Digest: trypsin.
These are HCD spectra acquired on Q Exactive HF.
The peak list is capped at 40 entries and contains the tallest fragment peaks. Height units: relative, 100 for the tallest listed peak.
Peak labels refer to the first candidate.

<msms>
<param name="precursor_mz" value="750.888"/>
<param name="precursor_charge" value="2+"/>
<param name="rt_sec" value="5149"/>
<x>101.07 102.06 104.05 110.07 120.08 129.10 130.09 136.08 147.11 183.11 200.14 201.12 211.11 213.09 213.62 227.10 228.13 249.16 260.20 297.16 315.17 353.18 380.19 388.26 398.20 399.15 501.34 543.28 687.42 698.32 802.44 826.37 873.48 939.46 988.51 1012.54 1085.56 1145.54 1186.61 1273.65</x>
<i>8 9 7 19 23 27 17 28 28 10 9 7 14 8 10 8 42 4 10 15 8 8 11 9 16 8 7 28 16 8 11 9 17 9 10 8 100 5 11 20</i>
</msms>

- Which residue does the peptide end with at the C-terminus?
  K, that is, lysine.

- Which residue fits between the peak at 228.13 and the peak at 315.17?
  It works out to 87.04, which fits serine (S) (residue mass 87.03).

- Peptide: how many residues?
  13 residues.

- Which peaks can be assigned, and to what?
  147.11 y(1) +K, 260.20 y(2) +L, 388.26 y(3) +Q, 501.34 y(4) +L, 687.42 y(5) +W, 802.44 y(6) +D, 873.48 y(7) +A, 988.51 y(8) +D, 1085.56 y(9) +P, 543.28 y(9)++, 1186.61 y(10) +T, 1273.65 y(11) +S, 228.13 b(2) +LN, 315.17 b(3) +S, 129.10 y(1)-H2O, 130.09 y(1)-NH3, 211.11 b(2)-NH3, 297.16 b(3)-H2O, 398.20 b(4)-H2O, 200.14 a(2), 213.09 PD internal, 399.15 PDAD internal, 101.07 immonium Q

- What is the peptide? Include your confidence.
    LNSTPDADWLQLK (99%)

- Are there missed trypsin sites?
  No site was missed.

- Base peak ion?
  The ion y(9) accounts for m/z 1085.56: the last 9 residues (PDADWLQLK), charge 1+.

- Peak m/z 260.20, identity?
  m/z 260.20 corresponds to y(2), i.e. the last 2 residues (LK), charge 1+.

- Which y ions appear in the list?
  y1, y2, y3, y4, y5, y6, y7, y8, y9, y10 and y11.